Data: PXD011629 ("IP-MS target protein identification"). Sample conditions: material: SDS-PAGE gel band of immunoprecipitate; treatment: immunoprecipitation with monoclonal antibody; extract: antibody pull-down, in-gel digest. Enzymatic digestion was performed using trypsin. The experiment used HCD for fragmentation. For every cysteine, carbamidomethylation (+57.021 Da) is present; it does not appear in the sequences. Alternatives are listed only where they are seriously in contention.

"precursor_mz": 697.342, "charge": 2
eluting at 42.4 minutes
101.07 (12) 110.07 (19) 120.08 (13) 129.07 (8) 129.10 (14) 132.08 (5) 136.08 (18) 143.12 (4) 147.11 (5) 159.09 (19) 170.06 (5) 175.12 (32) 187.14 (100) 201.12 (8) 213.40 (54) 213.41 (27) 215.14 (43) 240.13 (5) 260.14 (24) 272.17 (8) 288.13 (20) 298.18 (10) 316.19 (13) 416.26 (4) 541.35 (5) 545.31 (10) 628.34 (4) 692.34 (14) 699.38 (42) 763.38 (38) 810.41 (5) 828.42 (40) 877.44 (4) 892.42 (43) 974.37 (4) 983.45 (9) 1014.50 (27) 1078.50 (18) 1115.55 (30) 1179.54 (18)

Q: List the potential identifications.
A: TLTWEAM(ox)EQIR (confidence 0.99)

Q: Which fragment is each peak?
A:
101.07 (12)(immonium Q) 110.07 (19)(?) 120.08 (13)(?) 129.07 (8)(?) 129.10 (14)(?) 132.08 (5)(?) 136.08 (18)(?) 143.12 (4)(?) 147.11 (5)(?) 159.09 (19)(immonium W) 170.06 (5)(?) 175.12 (32)(y1) 187.14 (100)(a2) 201.12 (8)(?) 213.40 (54)(?) 213.41 (27)(?) 215.14 (43)(b2) 240.13 (5)(?) 260.14 (24)(TW-CO internal) 272.17 (8)(?) 288.13 (20)(TW internal) 298.18 (10)(b3-H2O) 316.19 (13)(b3) 416.26 (4)(y3) 541.35 (5)(?) 545.31 (10)(y4) 628.34 (4)(y5-CH4SO) 692.34 (14)(y5) 699.38 (42)(y6-CH4SO) 763.38 (38)(y6) 810.41 (5)(?) 828.42 (40)(y7-CH4SO) 877.44 (4)(?) 892.42 (43)(y7) 974.37 (4)(?) 983.45 (9)(?) 1014.50 (27)(y8-CH4SO) 1078.50 (18)(y8) 1115.55 (30)(y9-CH4SO) 1179.54 (18)(y9)